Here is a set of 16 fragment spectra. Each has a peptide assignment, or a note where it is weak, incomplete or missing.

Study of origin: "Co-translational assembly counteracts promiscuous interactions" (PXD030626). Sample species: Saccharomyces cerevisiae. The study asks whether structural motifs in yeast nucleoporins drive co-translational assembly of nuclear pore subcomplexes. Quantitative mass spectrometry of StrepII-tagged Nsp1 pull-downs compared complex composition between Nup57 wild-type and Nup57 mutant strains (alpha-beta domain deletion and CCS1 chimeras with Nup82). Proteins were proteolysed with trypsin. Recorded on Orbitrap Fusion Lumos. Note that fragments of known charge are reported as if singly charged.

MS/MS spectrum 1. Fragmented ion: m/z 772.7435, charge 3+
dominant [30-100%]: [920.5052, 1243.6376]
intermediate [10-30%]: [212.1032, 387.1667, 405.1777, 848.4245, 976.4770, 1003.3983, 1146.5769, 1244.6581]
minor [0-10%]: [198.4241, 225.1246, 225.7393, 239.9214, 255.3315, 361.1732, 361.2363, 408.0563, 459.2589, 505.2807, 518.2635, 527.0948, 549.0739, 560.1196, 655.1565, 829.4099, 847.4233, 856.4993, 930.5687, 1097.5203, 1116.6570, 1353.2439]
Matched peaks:
505.2807	y4+
848.4245	y7+ +DEV
976.4770	y8+ +Q
1146.5769	y10+ +GL
1243.6376	y11+ +P
405.1777	b3+ +EFQ
518.2635	b4+ +I
847.4233	b7+ +IDT
387.1667	b3-H2O+
829.4099	b7-H2O+
Assignment: EFQIIDTLLPGLQDEVMNIK
Probability correct: 90%
Monoisotopic mass: 2315.2083 Da; Mass error: +0.2 ppm; Backbone bonds with an ion: 8 of 19; Residues whose order the peaks leave open: E1-Q3, I5-T7, G11-L12, D14-V16, M17-K20

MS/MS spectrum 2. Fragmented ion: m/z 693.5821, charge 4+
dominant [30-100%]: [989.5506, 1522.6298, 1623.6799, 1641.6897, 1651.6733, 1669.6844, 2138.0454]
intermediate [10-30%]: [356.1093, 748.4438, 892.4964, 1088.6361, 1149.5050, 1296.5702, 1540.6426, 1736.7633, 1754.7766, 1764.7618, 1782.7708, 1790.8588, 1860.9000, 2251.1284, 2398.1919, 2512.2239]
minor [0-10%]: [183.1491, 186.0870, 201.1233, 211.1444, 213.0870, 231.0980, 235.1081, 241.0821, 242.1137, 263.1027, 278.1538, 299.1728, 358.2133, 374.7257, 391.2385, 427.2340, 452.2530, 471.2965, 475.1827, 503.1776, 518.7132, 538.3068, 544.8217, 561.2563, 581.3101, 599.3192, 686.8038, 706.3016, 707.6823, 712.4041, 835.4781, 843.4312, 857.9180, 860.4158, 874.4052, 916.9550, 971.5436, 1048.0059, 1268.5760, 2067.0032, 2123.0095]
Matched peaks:
278.1538	y2+ +MK
391.2385	y3+ +I
538.3068	y4+ +F
748.4438	y6+ +PI
374.7257	y6++
835.4781	y7+ +S
892.4964	y8+ +G
989.5506	y9+ +P
1790.8588	y16+
2067.0032	y18+ +LY
2138.0454	y19+ +A
2251.1284	y20+ +I
2398.1919	y21+ +F
1669.6844	b14+
1782.7708	b15+ +I
971.5436	y9-H2O+
241.0821	b2-H2O+
356.1093	b3-H2O+
503.1776	b4-H2O+
1651.6733	b14-H2O+
1764.7618	b15-H2O+
231.0980	a2+
1641.6897	a14+
1754.7766	a15+
183.1491	internal IP-CO
186.0870	internal AN
211.1444	internal IP
235.1081	internal DF-CO
242.1137	internal PGS
263.1027	internal DF
358.2133	internal PIF
452.2530	internal PGSPI
471.2965	internal PIFI
599.3192	internal PGSPIF
Assignment: EEDFIALYHQAANEIPGSPIFIMK, carrying a calcium ion in place of two protons (+37.947 Da) at an undetermined site
Probability correct: 90%

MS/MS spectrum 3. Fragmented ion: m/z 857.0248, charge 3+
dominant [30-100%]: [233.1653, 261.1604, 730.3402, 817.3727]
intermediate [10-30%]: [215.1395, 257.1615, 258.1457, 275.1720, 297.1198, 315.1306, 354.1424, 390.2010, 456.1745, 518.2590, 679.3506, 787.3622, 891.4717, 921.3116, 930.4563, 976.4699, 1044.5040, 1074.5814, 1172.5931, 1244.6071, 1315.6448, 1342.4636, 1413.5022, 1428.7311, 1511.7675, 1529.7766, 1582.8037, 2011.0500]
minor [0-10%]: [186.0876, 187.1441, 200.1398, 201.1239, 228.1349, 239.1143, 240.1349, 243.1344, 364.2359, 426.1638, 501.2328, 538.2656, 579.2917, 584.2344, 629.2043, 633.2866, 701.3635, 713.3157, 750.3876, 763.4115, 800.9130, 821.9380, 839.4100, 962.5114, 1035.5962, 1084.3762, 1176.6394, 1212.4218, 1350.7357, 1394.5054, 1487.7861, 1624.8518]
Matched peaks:
275.1720	y2+ +QK
518.2590	y4+ +QD
633.2866	y5+ +D
730.3402	y6+ +P
817.3727	y7+ +S
930.4563	y8+ +I
1044.5040	y9+ +N
579.2917	y10++ +L
261.1604	b2+ +FL
390.2010	b3+ +E
1212.4218	b9+
257.1615	y2-H2O+
258.1457	y2-NH3+
501.2328	y4-NH3+
713.3157	y6-NH3+
233.1653	a2+
186.0876	internal GQ
200.1398	internal LN-CO
201.1239	internal IS
215.1395	internal LE-CO
228.1349	internal LN
243.1344	internal LE
297.1198	internal EGQ-H2O
315.1306	internal EGQ
456.1745	internal PDQD
584.2344	internal PDQDQ
Assignment: FLEGQEYYEEALNISPDQDQK, carrying an iron(III) ion in place of three protons (+52.911 Da) at an undetermined site
Probability correct: 90%

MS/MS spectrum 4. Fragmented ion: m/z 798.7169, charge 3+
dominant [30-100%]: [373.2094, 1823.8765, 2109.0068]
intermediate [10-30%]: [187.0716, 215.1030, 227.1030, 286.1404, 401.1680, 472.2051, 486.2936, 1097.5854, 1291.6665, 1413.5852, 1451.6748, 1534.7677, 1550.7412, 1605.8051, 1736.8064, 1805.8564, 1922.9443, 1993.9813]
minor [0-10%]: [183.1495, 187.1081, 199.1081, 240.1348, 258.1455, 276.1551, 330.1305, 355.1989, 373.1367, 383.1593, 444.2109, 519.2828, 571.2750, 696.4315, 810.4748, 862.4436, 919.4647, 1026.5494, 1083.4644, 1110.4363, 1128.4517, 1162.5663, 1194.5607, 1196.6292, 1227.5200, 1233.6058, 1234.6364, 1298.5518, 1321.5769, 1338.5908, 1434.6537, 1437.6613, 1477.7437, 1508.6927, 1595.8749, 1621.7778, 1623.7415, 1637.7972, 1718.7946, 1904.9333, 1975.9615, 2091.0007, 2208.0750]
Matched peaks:
276.1551	y2+ +EK
373.2094	y3+ +P
187.1081	y3++
486.2936	y4+ +L
696.4315	y6+ +PL
810.4748	y7+ +N
1026.5494	y9+ +SE
1097.5854	y10+ +A
1234.6364	y11+ +H
1291.6665	y12+ +G
1477.7437	y13+ +W
1534.7677	y14+ +G
1605.8051	y15+ +A
1823.8765	y16+ +W[Dioxidation]
1922.9443	y17+ +V
1993.9813	y18+ +A
2109.0068	y19+ +D
2208.0750	y20+ +V
187.0716	b2+ +AD
286.1404	b3+ +V
401.1680	b4+ +D
472.2051	b5+ +A
571.2750	b6+ +V
355.1989	y3-H2O+
1805.8564	y16-H2O+
1904.9333	y17-H2O+
1975.9615	y18-H2O+
2091.0007	y19-H2O+
383.1593	b4-H2O+
258.1455	a3+
444.2109	a5+
199.1081	internal PE-CO
215.1030	internal DV
227.1030	internal PE
330.1305	internal DVD
Assignment: ADVDAVW[Dioxidation]AGWGHASENPLLPEK
Probability correct: 85%
Other candidates: something else 15%
Monoisotopic mass: 2393.1288 Da; Mass error: +0.0 ppm; Backbone bonds with an ion: 17 of 21; Residues whose order the peaks leave open: A1-D2, S14-E15, P17-L18, E21-K22

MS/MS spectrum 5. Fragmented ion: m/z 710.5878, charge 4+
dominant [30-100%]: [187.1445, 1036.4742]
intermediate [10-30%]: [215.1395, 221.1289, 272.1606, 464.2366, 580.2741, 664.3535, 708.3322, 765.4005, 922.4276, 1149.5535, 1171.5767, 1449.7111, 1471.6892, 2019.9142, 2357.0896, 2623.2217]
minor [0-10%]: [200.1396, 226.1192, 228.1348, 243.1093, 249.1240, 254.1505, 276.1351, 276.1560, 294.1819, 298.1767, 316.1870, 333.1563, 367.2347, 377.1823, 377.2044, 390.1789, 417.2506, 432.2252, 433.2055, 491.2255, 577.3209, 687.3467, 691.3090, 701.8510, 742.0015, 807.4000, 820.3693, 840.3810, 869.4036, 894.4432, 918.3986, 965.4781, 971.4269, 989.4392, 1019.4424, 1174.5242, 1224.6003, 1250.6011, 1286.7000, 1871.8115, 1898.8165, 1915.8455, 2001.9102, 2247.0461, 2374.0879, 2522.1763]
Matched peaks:
276.1560	y2+ +EK
377.2044	y3+ +T
464.2366	y4+ +S
577.3209	y5+ +I
664.3535	y6+ +S
765.4005	y7+ +T
894.4432	y8+ +E
965.4781	y9+ +A
1224.6003	y12+ +STA
1449.7111	y14+ +PQ
215.1395	b2+ +TL
316.1870	b3+ +T
298.1767	b3-H2O+
687.3467	b6-H2O+
187.1445	a2+
377.1823	internal TFQ
390.1789	internal FQN
491.2255	internal TFQN
Assignment: TLTFQNISSDMKPQSTAAETSISTEK with an aluminium ion in place of three protons (+23.958 Da); the site is not settled
Probability correct: 40%
Other candidates: something else 60%

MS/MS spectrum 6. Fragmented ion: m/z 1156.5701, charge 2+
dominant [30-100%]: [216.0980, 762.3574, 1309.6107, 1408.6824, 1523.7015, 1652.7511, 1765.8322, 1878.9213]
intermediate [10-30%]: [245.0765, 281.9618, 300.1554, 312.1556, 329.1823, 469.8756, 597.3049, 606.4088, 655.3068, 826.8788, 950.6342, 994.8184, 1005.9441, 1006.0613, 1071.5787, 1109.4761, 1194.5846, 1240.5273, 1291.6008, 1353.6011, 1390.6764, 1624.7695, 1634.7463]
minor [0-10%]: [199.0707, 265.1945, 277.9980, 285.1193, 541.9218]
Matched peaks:
300.1554	b3+ +EGI
1194.5846	b11+
1309.6107	b12+ +D
655.3068	b12++
1408.6824	b13+ +V
1523.7015	b14+ +D
762.3574	b14++
1652.7511	b15+ +E
826.8788	b15++
1765.8322	b16+ +I
1878.9213	b17+ +L
329.1823	y3-H2O+
597.3049	b6-H2O+
1291.6008	b12-H2O+
1390.6764	b13-H2O+
1634.7463	b15-H2O+
216.0980	internal SQ
245.0765	internal DE
Assignment: EGILMAVDHLDDVDEILSQSL
Probability correct: 90%
Monoisotopic mass: 2311.1253 Da; Mass error: +0.1 ppm; Backbone bonds with an ion: 8 of 20; Residues whose order the peaks leave open: E1-I3, L4-D11, S18-L21

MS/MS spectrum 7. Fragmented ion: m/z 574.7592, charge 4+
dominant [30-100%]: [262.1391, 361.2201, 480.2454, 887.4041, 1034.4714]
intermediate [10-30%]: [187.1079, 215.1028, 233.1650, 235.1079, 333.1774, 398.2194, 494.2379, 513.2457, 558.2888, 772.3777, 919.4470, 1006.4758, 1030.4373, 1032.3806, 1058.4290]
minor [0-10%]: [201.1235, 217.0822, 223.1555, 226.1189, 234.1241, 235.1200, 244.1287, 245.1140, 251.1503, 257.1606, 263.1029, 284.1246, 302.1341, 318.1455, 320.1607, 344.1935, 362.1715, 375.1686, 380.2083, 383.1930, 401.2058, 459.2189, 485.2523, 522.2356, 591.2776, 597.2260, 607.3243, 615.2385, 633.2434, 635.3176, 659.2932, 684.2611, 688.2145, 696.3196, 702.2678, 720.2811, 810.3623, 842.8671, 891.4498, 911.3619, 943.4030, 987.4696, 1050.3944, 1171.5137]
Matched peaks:
262.1391	y2+ +DK
333.1774	y3+ +A
480.2454	y4+ +F
633.2434	y5+ +E[Cation:Al]
720.2811	y6+ +S
1050.3944	y9+ +SEN
842.8671	y15++
215.1028	b2+ +VD
362.1715	b3+ +F
244.1287	y2-H2O+
245.1140	y2-NH3+
615.2385	y5-H2O+
702.2678	y6-H2O+
1032.3806	y9-H2O+
187.1079	a2+
318.1455	internal PGY
375.1686	internal PGYG
398.2194	internal FIH
513.2457	internal DFIH
522.2356	internal PGYGF
635.3176	internal PGYGFL
Assignment: VDFIHPGYGFLSENSEFADK + an aluminium ion in place of three protons (+23.958 Da) (site open)
Probability correct: 40%
Other candidates: something else 60%

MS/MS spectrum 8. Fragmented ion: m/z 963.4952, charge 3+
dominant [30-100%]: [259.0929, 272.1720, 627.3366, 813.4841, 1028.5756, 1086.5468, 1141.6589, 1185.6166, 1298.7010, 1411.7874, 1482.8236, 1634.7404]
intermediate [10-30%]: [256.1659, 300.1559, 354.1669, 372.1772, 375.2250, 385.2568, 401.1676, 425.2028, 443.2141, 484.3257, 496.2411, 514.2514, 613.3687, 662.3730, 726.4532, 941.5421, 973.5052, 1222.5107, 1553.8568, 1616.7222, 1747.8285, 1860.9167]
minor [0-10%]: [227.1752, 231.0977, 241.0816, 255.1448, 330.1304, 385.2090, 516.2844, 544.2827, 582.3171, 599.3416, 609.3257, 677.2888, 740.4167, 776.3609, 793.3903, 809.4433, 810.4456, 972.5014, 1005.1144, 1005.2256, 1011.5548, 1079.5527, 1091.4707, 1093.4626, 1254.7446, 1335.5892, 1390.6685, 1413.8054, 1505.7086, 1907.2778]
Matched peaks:
272.1720	y2+ +PR
385.2568	y3+ +I
484.3257	y4+ +V
613.3687	y5+ +E
726.4532	y6+ +L
813.4841	y7+ +S
941.5421	y8+ +Q
1028.5756	y9+ +S
1141.6589	y10+ +L
1254.7446	y11+ +I
300.1559	b3+ +EGI
544.2827	b5+ +LM
1079.5527	b10+
1390.6685	b13+ +D[Dehydrated]DV
1505.7086	b14+ +D
1634.7404	b15+ +E
1747.8285	b16+ +I
1860.9167	b17+ +L
255.1448	y2-NH3+
1011.5548	y9-NH3+
1616.7222	b15-H2O+
516.2844	a5+
227.1752	internal IL
330.1304	internal DVD
425.2028	internal LD[Dehydrated]DV
Assignment: EGILMAVDHLD[Dehydrated]DVDEILSQSLEVIPR
Probability correct: 20%
Other candidates: EGILMAVDHLDD[Dehydrated]VDEILSQSLEVIPR 20%; EGILMAVD[Dehydrated]HLDDVDEILSQSLEVIPR 20%; EGILMAVDHLDDVD[Dehydrated]EILSQSLEVIPR 15%; something else 25%
The doubt is over which residue is modified.

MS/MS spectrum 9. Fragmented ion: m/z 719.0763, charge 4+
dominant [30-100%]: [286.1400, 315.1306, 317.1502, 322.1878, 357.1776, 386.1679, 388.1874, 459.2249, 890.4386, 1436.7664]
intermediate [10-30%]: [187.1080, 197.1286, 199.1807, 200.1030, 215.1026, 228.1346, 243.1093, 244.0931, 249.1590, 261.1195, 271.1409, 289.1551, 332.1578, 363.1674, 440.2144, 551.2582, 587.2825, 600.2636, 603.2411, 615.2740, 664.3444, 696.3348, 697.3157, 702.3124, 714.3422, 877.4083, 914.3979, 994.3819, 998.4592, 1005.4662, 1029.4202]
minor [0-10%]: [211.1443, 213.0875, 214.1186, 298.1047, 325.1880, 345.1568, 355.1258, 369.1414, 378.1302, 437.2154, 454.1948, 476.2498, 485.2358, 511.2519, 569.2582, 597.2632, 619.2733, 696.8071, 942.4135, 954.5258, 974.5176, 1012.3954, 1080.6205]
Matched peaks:
322.1878	y2+ +FR
437.2154	y3+ +D
551.2582	y4+ +N
664.3444	y5+ +I
890.4386	y7+ +PE
1029.4202	y8+ +D[Cation:Al]
696.8071	y11++ +SYI
942.4135	y15++
615.2740	b6+
714.3422	b7+ +V
877.4083	b8+ +Y
388.1874	y6-H2O++
1012.3954	y8-NH3+
355.1258	b3-NH3+
454.1948	b4-NH3+
597.2632	b6-H2O+
696.3348	b7-H2O+
697.3157	b7-NH3+
587.2825	a6+
345.1568	internal SQF-H2O
357.1776	internal EIN
363.1674	internal SQF
476.2498	internal LSQF
569.2582	internal PEIND
Assignment: QENVSGVYLSQFESYIDPEINDFR + an aluminium ion in place of three protons (+23.958 Da) (site open)
Probability correct: 40%
Other candidates: something else 60%

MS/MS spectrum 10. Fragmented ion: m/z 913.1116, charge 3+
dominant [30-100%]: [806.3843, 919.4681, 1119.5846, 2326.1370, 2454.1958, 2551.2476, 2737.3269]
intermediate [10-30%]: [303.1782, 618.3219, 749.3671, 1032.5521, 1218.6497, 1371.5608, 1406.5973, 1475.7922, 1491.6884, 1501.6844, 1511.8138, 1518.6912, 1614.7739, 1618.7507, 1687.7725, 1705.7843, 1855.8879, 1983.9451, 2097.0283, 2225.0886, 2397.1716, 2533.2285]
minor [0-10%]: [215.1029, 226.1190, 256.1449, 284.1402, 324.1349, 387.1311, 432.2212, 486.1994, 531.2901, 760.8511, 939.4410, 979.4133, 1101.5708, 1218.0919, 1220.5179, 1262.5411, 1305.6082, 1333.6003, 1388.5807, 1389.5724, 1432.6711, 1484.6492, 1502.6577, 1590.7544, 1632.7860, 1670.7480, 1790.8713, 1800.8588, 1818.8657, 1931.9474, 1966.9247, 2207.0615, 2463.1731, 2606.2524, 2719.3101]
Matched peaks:
303.1782	y2+ +QR
432.2212	y3+ +E
531.2901	y4+ +V
618.3219	y5+ +S
749.3671	y6+ +M
806.3843	y7+ +G
919.4681	y8+ +I
1032.5521	y9+ +L
1119.5846	y10+ +S
1218.6497	y11+ +V
1475.7922	y14+ +GSL
1855.8879	y17+ +NED[Cation:Na]
1983.9451	y18+ +Q
2097.0283	y19+ +I
2225.0886	y20+ +Q
2326.1370	y21+ +T
2397.1716	y22+ +A
2454.1958	y23+ +G
2551.2476	y24+ +P
284.1402	b2+ +WP
1262.5411	b11+
1406.5973	b13+ +GS
1618.7507	b15+ +LV
1705.7843	b16+ +S
1818.8657	b17+ +L
1931.9474	b18+ +I
2207.0615	b21+ +GMS
1101.5708	y10-H2O+
1966.9247	y18-NH3+
2533.2285	y24-H2O+
1388.5807	b13-H2O+
1389.5724	b13-NH3+
1501.6844	b14-H2O+
1502.6577	b14-NH3+
1687.7725	b16-H2O+
1800.8588	b17-H2O+
256.1449	a2+
1590.7544	a15+
1790.8713	a17+
2737.3269	prec+
226.1190	internal PGA
Assignment: WPGATQIQNEDGSLVSLIGMSVEQR with a sodium ion in place of a proton (+21.982 Da); the site is not settled
Probability correct: 90%

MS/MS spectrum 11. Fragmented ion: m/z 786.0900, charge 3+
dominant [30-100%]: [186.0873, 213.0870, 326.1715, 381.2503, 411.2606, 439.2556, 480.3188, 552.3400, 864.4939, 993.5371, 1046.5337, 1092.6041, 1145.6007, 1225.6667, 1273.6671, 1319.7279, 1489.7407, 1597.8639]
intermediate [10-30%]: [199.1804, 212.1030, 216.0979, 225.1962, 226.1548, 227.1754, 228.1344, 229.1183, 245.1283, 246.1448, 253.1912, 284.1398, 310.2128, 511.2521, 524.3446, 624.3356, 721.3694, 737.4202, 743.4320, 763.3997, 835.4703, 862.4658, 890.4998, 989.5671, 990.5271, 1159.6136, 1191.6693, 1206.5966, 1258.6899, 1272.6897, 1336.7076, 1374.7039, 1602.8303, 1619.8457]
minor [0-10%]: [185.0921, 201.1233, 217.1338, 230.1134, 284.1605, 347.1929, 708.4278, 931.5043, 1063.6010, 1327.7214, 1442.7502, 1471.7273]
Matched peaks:
246.1448	y2+ +NL
347.1929	y3+ +T
1336.7076	y12+
1619.8457	y14+ +PW
186.0873	b2+ +GQ
511.2521	b5+ +PDL
624.3356	b6+ +I
737.4202	b7+ +I
228.1344	y2-H2O+
229.1183	y2-NH3+
1602.8303	y14-NH3+
Assignment: GQPDLIIPWPKPDPIDVQTNL
Probability correct: 90%
Monoisotopic mass: 2355.2474 Da; Mass error: +0.3 ppm; Backbone bonds with an ion: 7 of 20; Residues whose order the peaks leave open: G1-Q2, P3-L5, P8-W9, P10-Q18, N20-L21

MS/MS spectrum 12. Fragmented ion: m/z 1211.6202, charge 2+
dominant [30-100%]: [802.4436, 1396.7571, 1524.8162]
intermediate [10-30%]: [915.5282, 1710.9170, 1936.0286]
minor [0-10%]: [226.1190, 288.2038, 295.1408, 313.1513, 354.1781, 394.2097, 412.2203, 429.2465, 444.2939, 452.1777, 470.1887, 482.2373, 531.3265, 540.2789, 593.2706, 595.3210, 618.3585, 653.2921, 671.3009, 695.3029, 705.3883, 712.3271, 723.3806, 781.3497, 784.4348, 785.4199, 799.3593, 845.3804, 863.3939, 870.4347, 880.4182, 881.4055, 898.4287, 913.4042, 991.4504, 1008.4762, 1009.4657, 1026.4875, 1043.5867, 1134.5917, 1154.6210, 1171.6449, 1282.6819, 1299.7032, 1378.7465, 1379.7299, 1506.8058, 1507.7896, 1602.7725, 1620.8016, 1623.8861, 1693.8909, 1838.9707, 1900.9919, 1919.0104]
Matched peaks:
288.2038	y2+ +LR
444.2939	y4+ +GV
531.3265	y5+ +S
618.3585	y6+ +S
705.3883	y7+ +S
802.4436	y8+ +P
915.5282	y9+ +I
1043.5867	y10+ +Q
1171.6449	y11+ +Q
1299.7032	y12+ +Q
1396.7571	y13+ +P
1524.8162	y14+ +Q
1623.8861	y15+ +V
1710.9170	y16+ +S
1838.9707	y17+ +Q
1936.0286	y18+ +P
712.3271	b7+
799.3593	b8+ +S
898.4287	b9+ +V
1026.4875	b10+ +Q
1620.8016	b15+
784.4348	y8-H2O+
785.4199	y8-NH3+
1154.6210	y11-NH3+
1282.6819	y12-NH3+
1378.7465	y13-H2O+
1379.7299	y13-NH3+
1506.8058	y14-H2O+
1507.7896	y14-NH3+
1693.8909	y16-NH3+
1919.0104	y18-NH3+
470.1887	b5-NH3+
695.3029	b7-NH3+
781.3497	b8-H2O+
880.4182	b9-H2O+
881.4055	b9-NH3+
1008.4762	b10-H2O+
1009.4657	b10-NH3+
870.4347	a9+
226.1190	internal PQ
295.1408	internal SPQ-H2O
313.1513	internal SPQ
354.1781	internal QPQ
412.2203	internal PQSV
482.2373	internal QPQQ
540.2789	internal PQSVQ
595.3210	internal PQQQI
Assignment: LNN[Deamidated]GSPQSVQPQQQIPSSSGVLR
Probability correct: 75%
Other candidates: LN[Deamidated]NGSPQSVQPQQQIPSSSGVLR 20%
The doubt is over which residue is modified.

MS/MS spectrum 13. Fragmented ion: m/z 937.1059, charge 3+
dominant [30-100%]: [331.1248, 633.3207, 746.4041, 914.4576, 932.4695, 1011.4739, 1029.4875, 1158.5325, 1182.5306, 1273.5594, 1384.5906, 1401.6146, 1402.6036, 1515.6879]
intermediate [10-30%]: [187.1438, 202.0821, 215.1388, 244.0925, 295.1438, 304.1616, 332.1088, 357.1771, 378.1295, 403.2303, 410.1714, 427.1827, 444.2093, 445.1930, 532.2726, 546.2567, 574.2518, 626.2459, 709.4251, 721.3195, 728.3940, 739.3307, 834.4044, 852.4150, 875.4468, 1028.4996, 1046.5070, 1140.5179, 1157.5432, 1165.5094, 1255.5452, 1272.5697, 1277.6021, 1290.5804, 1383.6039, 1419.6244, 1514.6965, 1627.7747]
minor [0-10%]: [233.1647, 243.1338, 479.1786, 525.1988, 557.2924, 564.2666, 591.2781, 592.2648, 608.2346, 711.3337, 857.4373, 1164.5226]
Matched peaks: no ion series assigned
Assignment: no reliable match

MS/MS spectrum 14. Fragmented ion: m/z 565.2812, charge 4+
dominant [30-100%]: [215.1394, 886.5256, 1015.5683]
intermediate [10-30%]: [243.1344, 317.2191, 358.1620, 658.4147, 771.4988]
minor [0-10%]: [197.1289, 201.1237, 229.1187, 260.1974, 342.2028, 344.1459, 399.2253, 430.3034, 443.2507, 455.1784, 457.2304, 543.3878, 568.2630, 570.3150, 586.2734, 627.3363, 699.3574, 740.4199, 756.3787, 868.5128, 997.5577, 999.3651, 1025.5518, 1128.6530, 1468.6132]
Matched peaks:
260.1974	y2+ +IK
317.2191	y3+ +G
430.3034	y4+ +L
543.3878	y5+ +L
658.4147	y6+ +D
771.4988	y7+ +L
886.5256	y8+ +D
1015.5683	y9+ +E
1128.6530	y10+ +L
868.5128	y8-H2O+
997.5577	y9-H2O+
999.3651	b8-H2O+
201.1237	internal SI
215.1394	internal LE-CO
229.1187	internal DL
243.1344	internal LE
342.2028	internal LDL
344.1459	internal DLD
358.1620	internal LED
399.2253	internal DLLG
443.2507	internal SILE
457.2304	internal DLDL
Assignment: EKEEFQDSILEDLDLLGIK plus an aluminium ion in place of three protons (+23.958 Da), site not determined
Probability correct: 90%

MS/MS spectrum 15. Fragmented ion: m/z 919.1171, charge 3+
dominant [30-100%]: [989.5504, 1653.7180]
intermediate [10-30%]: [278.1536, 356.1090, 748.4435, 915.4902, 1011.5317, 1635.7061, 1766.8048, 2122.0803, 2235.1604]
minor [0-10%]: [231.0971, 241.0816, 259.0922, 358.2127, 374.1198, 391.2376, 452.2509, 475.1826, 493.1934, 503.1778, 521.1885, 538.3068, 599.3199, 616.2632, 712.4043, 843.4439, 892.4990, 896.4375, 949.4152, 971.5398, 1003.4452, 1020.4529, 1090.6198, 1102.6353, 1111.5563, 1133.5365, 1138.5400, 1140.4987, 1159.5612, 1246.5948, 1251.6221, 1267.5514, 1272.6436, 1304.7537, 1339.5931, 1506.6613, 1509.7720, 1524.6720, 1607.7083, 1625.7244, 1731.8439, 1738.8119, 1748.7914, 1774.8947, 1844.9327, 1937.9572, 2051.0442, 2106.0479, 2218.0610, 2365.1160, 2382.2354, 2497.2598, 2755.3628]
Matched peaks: no ion series assigned
Assignment: no confident match

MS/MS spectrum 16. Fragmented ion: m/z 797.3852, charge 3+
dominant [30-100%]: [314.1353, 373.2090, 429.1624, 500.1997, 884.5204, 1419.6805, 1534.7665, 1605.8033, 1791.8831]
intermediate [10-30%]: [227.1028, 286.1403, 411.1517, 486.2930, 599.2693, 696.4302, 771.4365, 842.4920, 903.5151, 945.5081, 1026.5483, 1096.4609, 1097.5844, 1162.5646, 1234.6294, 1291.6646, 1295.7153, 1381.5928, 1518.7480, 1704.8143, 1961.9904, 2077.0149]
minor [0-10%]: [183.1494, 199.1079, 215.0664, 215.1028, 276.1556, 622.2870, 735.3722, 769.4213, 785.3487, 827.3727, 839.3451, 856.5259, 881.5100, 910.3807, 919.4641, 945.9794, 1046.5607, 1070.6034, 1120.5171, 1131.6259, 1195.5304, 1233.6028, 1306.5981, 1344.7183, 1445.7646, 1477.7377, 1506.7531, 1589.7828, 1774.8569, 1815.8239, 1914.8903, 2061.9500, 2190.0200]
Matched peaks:
276.1556	y2+ +EK
373.2090	y3+ +P
486.2930	y4+ +L
696.4302	y6+ +PL
1026.5483	y9+ +SEN
1097.5844	y10+ +A
1291.6646	y12+ +GH
1477.7377	y13+ +W
1534.7665	y14+ +G
1605.8033	y15+ +A
1791.8831	y16+ +W
945.9794	y17++ +V
1961.9904	y18+ +A
2077.0149	y19+ +D
215.0664	b2+ +[Formyl]-AD
314.1353	b3+ +V
429.1624	b4+ +D
500.1997	b5+ +A
599.2693	b6+ +V
785.3487	b7+ +W
1774.8569	y16-NH3+
411.1517	b4-H2O+
839.3451	b16-NH3++
286.1403	a3+
199.1079	internal PE-CO
215.1028	internal DV
227.1028	internal PE
Assignment: [Formyl]-ADVDAVWAGWGHASENPLLPEK
Probability correct: 90%
Monoisotopic mass: 2389.1339 Da; Mass error: -0.0 ppm; Backbone bonds with an ion: 15 of 21; Residues whose order the peaks leave open: A1-D2, G11-H12, S14-N16, P17-L18, E21-K22